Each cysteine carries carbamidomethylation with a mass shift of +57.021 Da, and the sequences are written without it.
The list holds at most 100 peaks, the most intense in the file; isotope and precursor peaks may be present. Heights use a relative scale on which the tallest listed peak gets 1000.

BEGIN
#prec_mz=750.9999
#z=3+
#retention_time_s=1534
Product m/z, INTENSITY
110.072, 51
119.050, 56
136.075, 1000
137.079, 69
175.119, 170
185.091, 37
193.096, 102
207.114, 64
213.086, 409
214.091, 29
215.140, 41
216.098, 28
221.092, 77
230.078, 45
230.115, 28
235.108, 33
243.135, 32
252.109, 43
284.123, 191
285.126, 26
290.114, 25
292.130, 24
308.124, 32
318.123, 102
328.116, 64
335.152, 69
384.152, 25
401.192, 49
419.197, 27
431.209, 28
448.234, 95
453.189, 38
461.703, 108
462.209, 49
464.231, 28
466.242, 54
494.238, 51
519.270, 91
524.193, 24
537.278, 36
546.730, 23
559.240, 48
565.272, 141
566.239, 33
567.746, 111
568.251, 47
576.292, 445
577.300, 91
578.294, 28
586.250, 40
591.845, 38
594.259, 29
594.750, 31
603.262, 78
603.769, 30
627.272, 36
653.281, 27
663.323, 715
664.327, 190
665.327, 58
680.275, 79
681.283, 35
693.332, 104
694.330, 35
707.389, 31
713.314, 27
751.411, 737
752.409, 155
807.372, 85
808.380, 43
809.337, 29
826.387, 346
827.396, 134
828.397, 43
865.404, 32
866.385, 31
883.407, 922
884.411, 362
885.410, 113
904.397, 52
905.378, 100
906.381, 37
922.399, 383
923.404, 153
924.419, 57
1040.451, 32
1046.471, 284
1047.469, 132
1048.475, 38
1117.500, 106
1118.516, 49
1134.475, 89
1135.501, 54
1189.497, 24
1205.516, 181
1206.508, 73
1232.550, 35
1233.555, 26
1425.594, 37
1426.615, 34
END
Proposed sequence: LENHAQNDPDAYGYSGALCR
Confidence in the match: 99%
Molecular formula: C94H139N29O34S
Monoisotopic mass: 2249.9760 Da
Precursor error: +0.8 ppm
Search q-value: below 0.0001
Measured neutral mass: 2249.978 Da
Fragment ions:
H immonium 110.072
Y immonium 136.075
Y immonium M+1 137.079
y1 175.119
int. DP-CO 185.091
int. YG-CO 193.096
int. AY-CO 207.114
int. DP 213.086
int. DP M+1 214.091
a2 215.140
int. SGA 216.098
int. YG 221.092
int. ND 230.078
int. AY 235.108
b2 243.135
int. NH 252.109
int. PDA 284.123
int. PDA M+1 285.126
int. GYS-H2O 290.114
int. AYG 292.130
int. GYS 308.124
y2-NH3 318.123
int. DPD 328.116
y2 335.152
int. YGY 384.152
y3-NH3 431.209
y3 448.234
b8-NH3^2 453.189
b8^2 461.703
a4 466.242
b4 494.238
y4 519.270
a5 537.278
b5 565.272
b10^2 567.746
b10^2 M+1 568.251
y5 576.292
y5 M+1 577.300
b11-H2O^2 594.259
b11-NH3^2 594.750
b11^2 603.262
b11^2 M+1 603.769
y6 663.323
y6 M+1 664.327
y6 M+2 665.327
b6 693.332
b6 M+1 694.330
b13^2 713.314
b7 807.372
b7 M+1 808.380
y7 826.387
y7 M+1 827.396
y7 M+2 828.397
y8-H2O 865.404
y8-NH3 866.385
y8 883.407
y8 M+1 884.411
y8 M+2 885.410
b8-H2O 904.397
b8-NH3 905.378
b8-NH3 M+1 906.381
b8 922.399
b8 M+1 923.404
y9 1046.471
y9 M+1 1047.469
y9 M+2 1048.475
y10 1117.500
b10 1134.475
b11 1205.516
y11 1232.550
y11 M+1 1233.555
b13 1425.594
y13-H2O 1426.615

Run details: enzyme=trypsin. Instrument: Q Exactive; fragmentation: HCD.